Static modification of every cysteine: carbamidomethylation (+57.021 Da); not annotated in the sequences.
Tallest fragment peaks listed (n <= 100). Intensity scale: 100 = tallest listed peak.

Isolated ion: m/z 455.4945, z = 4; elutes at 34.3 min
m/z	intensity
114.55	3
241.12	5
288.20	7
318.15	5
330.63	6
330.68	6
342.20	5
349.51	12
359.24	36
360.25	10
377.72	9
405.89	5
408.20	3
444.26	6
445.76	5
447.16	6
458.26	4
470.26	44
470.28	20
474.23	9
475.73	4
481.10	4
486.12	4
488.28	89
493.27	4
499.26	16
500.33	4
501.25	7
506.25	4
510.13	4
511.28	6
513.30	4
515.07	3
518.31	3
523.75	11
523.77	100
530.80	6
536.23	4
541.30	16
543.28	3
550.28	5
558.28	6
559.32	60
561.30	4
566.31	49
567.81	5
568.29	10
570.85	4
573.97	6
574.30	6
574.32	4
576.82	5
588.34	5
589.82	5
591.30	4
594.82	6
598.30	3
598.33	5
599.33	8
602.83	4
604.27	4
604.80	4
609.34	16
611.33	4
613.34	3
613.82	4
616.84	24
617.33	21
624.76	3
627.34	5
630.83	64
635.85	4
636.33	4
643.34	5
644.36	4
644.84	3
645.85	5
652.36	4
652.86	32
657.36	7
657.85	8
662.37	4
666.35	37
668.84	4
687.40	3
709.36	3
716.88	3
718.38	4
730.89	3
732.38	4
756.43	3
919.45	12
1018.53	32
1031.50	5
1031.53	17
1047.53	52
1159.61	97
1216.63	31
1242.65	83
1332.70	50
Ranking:
- VNRIDRYELTAEALR (confident)
Modified residues: none | Formula: C78H131N25O25 | Precursor mass error: -14.2 ppm | Bond coverage: 10 of 14 | Precursor neutral mass: 1817.949 Da
Assigned peaks:
288.20,y2
330.68,y6^2+
349.51,b8^3+
359.24,y3
377.72,b6^2+
470.28,y4-H2O
488.28,y4
499.26,internal NRID
523.77,b8^2+
541.30,y5-H2O
559.32,y5
573.97,y14^3+
598.33,b5
611.33,y10^2+
630.83,b10^2+
643.34,y6-NH3
657.36,b11-H2O^2+
657.85,b11-NH3^2+
666.35,b11^2+
668.84,y11^2+
716.88,y12-NH3^2+
756.43,y7-NH3
1047.53,y9-H2O
1159.61,b9
1242.65,b10-H2O

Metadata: Enzyme: trypsin.